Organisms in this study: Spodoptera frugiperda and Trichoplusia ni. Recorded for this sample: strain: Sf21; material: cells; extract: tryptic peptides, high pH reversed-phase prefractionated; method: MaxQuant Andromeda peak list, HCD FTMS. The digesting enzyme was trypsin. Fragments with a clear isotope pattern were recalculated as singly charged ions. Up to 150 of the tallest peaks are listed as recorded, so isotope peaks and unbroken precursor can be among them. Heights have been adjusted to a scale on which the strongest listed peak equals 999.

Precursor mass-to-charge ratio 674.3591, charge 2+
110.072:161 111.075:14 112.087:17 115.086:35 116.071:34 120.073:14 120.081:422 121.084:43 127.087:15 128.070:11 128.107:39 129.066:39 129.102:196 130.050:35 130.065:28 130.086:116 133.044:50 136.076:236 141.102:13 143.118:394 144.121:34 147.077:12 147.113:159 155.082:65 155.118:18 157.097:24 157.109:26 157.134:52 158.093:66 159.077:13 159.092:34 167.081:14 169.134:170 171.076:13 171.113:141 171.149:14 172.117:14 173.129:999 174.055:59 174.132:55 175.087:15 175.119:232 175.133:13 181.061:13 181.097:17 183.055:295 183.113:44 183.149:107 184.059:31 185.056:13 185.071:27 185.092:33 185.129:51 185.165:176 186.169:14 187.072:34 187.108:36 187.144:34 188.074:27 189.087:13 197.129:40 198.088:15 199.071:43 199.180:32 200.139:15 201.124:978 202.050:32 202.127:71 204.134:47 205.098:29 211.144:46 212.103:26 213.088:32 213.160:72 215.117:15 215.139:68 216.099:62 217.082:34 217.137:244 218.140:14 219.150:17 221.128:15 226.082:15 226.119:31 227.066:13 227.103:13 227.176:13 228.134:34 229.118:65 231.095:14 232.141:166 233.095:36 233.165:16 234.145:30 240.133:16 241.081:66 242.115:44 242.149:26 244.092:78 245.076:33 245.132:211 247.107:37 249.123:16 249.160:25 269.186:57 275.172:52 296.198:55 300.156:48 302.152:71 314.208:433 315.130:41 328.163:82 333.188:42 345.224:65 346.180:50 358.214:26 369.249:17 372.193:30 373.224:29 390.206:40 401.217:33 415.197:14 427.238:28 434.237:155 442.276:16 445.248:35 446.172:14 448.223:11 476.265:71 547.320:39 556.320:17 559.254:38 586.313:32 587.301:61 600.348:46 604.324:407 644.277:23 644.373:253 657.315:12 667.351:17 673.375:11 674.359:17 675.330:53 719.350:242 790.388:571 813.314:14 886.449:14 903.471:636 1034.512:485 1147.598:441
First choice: TVLMLADQMLGR (confidence 0.99)
PTMs: none
Chemical formula: C57H102N16O17S2
Calculated mass: 1346.7050 Da
Error: -1.0 ppm
Share of listed intensity explained: 62%
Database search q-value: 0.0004
Precursor neutral mass: 1346.704 Da
Stretches of unproven order: T1-V2
Fragment assignments:
* 112.087 = Imm-R-NH3
* 143.118 = int. LG-CO
* 144.121 = int. LG-CO M+1
* 157.109 = y1-H2O
* 157.134 = int. LA-CO
* 158.093 = y1-NH3
* 159.077 = int. AD-CO
* 171.113 = int. LG
* 172.117 = int. LG M+1
* 173.129 = a2
* 174.132 = a2 M+1
* 175.119 = y1
* 175.133 = a2 M+2
* 183.113 = b2-H2O
* 185.129 = int. LA
* 185.165 = int. VL-CO
* 186.169 = int. VL-CO M+1
* 187.072 = int. AD
* 201.124 = b2
* 202.127 = b2 M+1
* 213.160 = int. VL
* 215.117 = y2-NH3
* 216.099 = int. DQ-CO
* 217.137 = int. LM-CO
* 218.140 = int. LM-CO M+1
* 232.141 = y2
* 244.092 = int. DQ
* 245.132 = int. LM
* 296.198 = b3-H2O
* 300.156 = int. LAD
* 302.152 = int. MLG
* 314.208 = b3
* 315.130 = int. ADQ
* 345.224 = y3
* 358.214 = int. LML
* 427.238 = b4-H2O
* 445.248 = b4
* 446.172 = int. ADQM
* 476.265 = y4
* 587.301 = y5-NH3
* 604.324 = y5
* 674.359 = prec^2
* 719.350 = y6
* 790.388 = y7
* 886.449 = y8-NH3
* 903.471 = y8
* 1034.512 = y9
* 1147.598 = y10